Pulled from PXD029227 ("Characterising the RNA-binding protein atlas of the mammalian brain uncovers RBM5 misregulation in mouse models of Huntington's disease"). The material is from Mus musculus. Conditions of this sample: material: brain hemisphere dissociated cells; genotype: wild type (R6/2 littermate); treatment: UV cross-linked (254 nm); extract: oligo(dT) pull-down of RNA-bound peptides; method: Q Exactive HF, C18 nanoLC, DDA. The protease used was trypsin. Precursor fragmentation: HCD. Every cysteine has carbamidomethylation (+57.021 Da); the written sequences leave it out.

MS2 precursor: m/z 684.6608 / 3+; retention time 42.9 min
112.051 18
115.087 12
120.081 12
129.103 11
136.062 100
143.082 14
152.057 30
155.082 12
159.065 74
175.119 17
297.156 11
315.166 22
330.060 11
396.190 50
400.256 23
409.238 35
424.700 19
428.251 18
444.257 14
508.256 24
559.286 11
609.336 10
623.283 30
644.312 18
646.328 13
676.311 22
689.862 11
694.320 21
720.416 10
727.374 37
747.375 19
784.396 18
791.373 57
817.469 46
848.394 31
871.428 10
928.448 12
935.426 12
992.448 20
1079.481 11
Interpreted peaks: y1+ at 175.119; y4+ at 508.256; y5+ at 623.283; y6+ at 694.320; y7+ at 791.373; y7++ at 396.190; y8+ at 848.394; y8++ at 424.700; y9+ at 935.426; y10+ at 992.448; y11+ at 1079.481; b4+ at 315.166; b5+ at 428.251; y4-CH4SO+ at 444.257; y5-CH4SO+ at 559.286; y6-H2O+ at 676.311; y7-CH4SO+ at 727.374; y8-CH4SO+ at 784.396; y9-CH4SO+ at 871.428; y10-CH4SO+ at 928.448; b4-H2O+ at 297.156; b8-H2O+ at 609.336; a5+ at 400.256
Interpretation: SGLGLGAASASTSGSGPADSVM[Oxidation]R
Confidence: near certain
Runners-up: nothing close
Theoretical neutral mass: 2050.9589 Da
Precursor error: +0.8 ppm
Explained intensity: 53%
Source protein: Microtubule-associated protein 6 (Map6, Q7TSJ2)
Location: 98-120
Protein's organism: Mus musculus
Measured neutral mass: 2050.961 Da
Stretches of unproven order: S1-G4, G6-T12, S20-M22